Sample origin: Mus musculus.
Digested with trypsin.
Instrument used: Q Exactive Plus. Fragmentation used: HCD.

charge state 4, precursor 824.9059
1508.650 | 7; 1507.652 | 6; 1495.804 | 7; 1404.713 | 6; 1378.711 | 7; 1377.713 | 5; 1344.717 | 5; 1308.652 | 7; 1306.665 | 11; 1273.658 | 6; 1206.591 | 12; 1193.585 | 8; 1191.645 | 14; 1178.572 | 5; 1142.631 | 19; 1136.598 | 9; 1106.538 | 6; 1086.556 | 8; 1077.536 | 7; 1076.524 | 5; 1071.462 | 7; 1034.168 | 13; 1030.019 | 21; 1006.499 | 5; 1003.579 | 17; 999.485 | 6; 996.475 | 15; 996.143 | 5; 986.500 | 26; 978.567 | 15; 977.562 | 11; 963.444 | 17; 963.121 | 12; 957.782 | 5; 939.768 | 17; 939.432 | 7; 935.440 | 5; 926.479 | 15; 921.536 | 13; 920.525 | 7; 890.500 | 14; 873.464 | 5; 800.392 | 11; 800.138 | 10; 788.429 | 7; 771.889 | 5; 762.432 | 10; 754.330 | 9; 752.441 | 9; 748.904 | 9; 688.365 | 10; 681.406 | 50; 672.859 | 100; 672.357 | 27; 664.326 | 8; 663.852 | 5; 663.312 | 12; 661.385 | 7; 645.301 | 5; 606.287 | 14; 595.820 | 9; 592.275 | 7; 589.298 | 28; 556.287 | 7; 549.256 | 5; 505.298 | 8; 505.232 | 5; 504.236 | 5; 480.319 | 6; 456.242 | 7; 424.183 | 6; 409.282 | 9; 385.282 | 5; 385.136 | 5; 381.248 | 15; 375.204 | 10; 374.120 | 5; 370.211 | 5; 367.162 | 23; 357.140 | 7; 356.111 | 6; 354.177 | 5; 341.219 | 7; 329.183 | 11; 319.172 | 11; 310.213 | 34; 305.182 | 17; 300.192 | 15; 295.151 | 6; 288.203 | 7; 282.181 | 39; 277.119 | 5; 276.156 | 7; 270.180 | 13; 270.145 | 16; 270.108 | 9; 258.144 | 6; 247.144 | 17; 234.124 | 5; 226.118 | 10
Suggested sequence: VPLVAPEDLRDDVIAN[Deamidated]APTTHTEEYSGEEK - low; VPLVAPEDLRDDVIANAPTTHTEEYSGEEK selected as M+1 - very low
Taxon: Mus musculus
Measured neutral mass: 3295.594 Da
Fragment assignments under the best match: y2 at 276.156; y5 at 549.256; y9 at 1071.462; y13 at 1507.652; y13 2+ at 754.330; y17 2+ at 939.432; y25 3+ at 939.768; y26 3+ at 963.444; y27 3+ at 996.475; y28 3+ at 1034.168; y29 4+ at 800.138; b3 at 310.213; b4 at 409.282; b5 at 480.319; y2-H2O at 258.144; y29 4+ 13C at 800.392; y13 13C at 1508.650